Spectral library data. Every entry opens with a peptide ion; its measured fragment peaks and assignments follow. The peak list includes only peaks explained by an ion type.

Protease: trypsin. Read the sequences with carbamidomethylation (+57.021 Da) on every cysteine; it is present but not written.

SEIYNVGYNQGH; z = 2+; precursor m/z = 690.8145
110.0717 845 imm(H); 136.0760 361 imm(Y); 156.0775 158 y_1; 189.0872 325 a_2; 213.0978 146 y_2; 217.0821 1000 b_2;
330.1659 442 b_3; 675.2839 797 y_6; 774.3531 180 y_7; 888.3961 162 y_8; 1051.4655 137 y_9
Estimated probability: 0.99

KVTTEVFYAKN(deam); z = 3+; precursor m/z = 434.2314
102.0553 54 imm(E); 120.0811 1000 imm(F); 134.0450 21 y_1; 136.0758 242 imm(Y); 173.1286 143 internal VT-CO; 183.1133 20 internal VT-H2O;
200.1394 116 internal AK; 201.1237 58 internal VT; 219.1493 118 internal VF-CO; 247.1441 28 internal VF; 262.1408 181 y_2; 283.1436 63 internal FY-CO;
311.1400 56 internal FY; 311.2065 17 b_3-H2O; 332.1478 24 internal TTE; 333.1761 165 y_3; 430.2670 17 b_4; 496.2395 175 y_4;
541.2983 31 b_5-H2O; 559.3107 158 b_5; 630.3824 26 a_6; 643.3096 106 y_5; 658.3745 105 b_6; 742.3691 23 y_6
Estimated probability: 0.99

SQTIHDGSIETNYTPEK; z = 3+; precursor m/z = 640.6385
136.0764 87 imm(Y); 147.1130 109 y_1; 197.1292 177 internal TI-H2O; 215.1393 146 internal TI; 216.0981 150 b_2; 243.1336 102 internal IE;
373.2085 1000 y_3; 474.2581 361 y_4; 637.3128 150 y_5; 751.3565 131 y_6; 808.3570 374 b_8-H2O; 826.3707 488 b_8;
852.4200 638 y_7; 921.4490 124 b_9-H2O; 939.4393 113 b_9; 981.4467 128 y_8
Estimated probability: 0.99